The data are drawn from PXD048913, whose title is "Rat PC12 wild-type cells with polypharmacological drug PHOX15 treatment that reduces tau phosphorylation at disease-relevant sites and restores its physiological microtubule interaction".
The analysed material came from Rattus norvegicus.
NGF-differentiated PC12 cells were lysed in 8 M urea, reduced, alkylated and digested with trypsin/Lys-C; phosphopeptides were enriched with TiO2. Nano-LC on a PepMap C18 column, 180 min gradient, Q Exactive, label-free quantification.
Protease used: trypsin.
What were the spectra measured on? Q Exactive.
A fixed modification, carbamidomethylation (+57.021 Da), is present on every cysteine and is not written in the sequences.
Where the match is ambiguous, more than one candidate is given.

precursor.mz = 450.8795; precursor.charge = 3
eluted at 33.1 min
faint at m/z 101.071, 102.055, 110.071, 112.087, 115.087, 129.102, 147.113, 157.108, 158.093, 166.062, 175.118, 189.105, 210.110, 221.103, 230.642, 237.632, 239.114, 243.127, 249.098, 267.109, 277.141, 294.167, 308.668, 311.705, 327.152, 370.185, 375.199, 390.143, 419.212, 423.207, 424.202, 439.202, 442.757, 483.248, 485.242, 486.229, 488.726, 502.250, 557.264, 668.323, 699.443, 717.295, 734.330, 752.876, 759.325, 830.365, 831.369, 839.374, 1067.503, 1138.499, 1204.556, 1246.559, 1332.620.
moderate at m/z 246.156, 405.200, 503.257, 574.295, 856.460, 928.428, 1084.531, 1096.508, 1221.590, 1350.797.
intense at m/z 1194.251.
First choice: EHRPPCAQEAR
Reliability: good
Runners-up: -
Mods: only the fixed ones
Molecular formula: C54H87N21O18S
Matched intensity: 51%
Cleavages seen: 10 of 10
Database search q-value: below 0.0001
Source protein: Sequestosome-1 (Sqstm1, O08623)
Protein positions: 106-116
Order not fixed by the main ion series: none
Fragment assignments:
175.12,y1
246.16,y2
375.20,y3
503.26,y4
574.30,y5
734.33,y6
831.37,y7
928.43,y8
1084.53,y9
1221.59,y10
267.11,b2
423.21,b3
488.73,b8^2
157.11,y1-H2O
158.09,y1-NH3
485.24,y4-H2O
486.23,y4-NH3
243.13,y4-H2O^2
557.26,y5-NH3
717.30,y6-NH3
1067.50,y9-NH3
1204.56,y10-NH3
249.10,b2-H2O
405.20,b3-H2O
502.25,b4-H2O
830.37,b7-H2O
102.06,a1
239.11,a2
294.17,internal HR
101.07,Q immonium
110.07,H immonium
112.09,R-NH3 immonium